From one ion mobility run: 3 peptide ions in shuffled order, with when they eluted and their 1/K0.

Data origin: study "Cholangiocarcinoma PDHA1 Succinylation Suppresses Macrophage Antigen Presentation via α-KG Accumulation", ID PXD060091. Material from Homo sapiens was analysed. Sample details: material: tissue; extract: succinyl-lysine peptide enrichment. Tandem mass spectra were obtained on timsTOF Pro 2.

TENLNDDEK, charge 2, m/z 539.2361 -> 1/K0 0.878, RT 7.1 min
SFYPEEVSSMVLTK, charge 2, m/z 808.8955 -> 1/K0 1.036, RT 48.5 min
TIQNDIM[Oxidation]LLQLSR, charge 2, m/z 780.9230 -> 1/K0 1.047, RT 47.9 min